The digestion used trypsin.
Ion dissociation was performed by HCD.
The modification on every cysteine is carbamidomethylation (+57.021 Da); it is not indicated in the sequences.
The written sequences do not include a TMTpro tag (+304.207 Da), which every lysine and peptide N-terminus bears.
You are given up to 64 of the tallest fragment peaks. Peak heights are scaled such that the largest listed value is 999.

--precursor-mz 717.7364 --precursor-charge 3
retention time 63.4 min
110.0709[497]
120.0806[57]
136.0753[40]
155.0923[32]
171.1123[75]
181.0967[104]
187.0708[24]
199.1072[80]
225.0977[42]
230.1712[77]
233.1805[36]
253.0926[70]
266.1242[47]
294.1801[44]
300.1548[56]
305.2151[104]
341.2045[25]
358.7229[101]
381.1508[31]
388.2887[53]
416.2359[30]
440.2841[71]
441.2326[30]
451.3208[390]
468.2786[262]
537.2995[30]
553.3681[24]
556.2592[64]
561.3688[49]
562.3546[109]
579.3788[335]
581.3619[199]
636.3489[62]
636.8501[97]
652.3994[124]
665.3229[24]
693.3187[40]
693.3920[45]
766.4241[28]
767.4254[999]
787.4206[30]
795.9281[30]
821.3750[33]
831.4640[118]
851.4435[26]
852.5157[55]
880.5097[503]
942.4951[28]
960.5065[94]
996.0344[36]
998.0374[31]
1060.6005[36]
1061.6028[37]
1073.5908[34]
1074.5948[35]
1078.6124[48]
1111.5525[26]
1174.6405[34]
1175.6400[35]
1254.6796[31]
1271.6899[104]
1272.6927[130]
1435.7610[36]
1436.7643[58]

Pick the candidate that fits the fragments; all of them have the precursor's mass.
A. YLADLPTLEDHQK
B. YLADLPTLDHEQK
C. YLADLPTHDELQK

Select A (YLADLPTLEDHQK). Matching b and y ions: 18 for A, 14 for B and 13 for C.

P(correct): 99%
Annotated peaks: 767.4254 b4, 880.5097 b5, 110.0709 H immonium, 451.3208 y1, 579.3788 y2, 468.2786 b1, 581.3619 b2, 1272.6927 y8 iso1, 652.3994 b3, 831.4640 y4, 562.3546 y2-NH3, 305.2151 tag ion, 1271.6899 y8, 181.0967 int(PT-H2O), 358.7229 y3++, 636.8501 y8++ iso1, 960.5065 y5, 199.1072 int(PT), 171.1123 int(PT-CO), 440.2841 a1, 253.0926 int(DH), 556.2592 int(PTLED), 636.3489 y8++, 1436.7643 b10 iso1, 300.1548 int(LAD), 852.5157 a5, 561.3688 y2-H2O, 1078.6124 b7, 266.1242 int(HQ), 225.0977 int(DH-CO), 136.0753 Y immonium, 693.3187 int(PTLEDH), 1061.6028 b7-H2O iso1, 1060.6005 b7-H2O, 1435.7610 b10, 1175.6400 y7 iso1, 1074.5948 y6 iso1, 1073.5908 y6, 1174.6405 y7, 381.1508 int(DHQ), 537.2995 y6++, 441.2326 int(PTLE), 416.2359 y4++, 942.4951 y5-H2O, 187.0708 int(AD), 553.3681 a2